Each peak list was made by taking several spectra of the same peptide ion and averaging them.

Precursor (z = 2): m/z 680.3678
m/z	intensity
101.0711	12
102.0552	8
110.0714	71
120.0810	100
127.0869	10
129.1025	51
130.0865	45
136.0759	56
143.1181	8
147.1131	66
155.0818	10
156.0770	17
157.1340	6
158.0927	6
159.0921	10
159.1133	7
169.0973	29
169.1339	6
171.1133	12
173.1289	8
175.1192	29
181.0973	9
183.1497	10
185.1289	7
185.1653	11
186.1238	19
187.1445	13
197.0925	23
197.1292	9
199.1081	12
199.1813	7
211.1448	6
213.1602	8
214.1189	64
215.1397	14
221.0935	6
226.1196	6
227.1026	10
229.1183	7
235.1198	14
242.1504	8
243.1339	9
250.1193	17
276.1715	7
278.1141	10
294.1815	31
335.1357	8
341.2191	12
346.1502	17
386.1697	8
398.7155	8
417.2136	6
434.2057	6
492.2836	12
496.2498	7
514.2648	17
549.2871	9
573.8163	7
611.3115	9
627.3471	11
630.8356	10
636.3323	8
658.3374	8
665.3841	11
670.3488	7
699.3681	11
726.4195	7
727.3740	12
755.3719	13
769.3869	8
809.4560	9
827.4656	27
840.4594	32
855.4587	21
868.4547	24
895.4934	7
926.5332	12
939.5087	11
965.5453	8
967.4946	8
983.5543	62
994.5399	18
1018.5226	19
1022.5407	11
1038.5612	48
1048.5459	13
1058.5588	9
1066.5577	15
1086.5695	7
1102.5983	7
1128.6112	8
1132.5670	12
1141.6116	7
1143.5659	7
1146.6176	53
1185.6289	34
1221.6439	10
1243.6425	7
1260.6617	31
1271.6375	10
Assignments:
y1: 169.0973
y3: 417.2136
y4: 514.2648
y5: 627.3471
y6: 726.4195
y7: 827.4656
y8: 926.5332
y9: 983.5543
y9(2+): 492.2836
y10: 1146.6176
y10(2+): 573.8163
y11: 1260.6617
y11(2+): 630.8356
b2: 214.1189
b4: 434.2057
y4-18: 496.2498
y7-18: 809.4560
y9-18: 965.5453
y10-18: 1128.6112
y11-17: 1243.6425
b2-17: 197.0925
a2: 186.1238
internal NYG: 335.1357
imm. F: 120.0810
imm. Y: 136.0759
Sequence: VNYGVTVLPTFK and a sodium ion in place of a proton (+21.982 Da), position not fixed by the fragments
ID confidence: 99%

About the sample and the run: The sample was taken from Escherichia coli. The fragments were produced by HCD.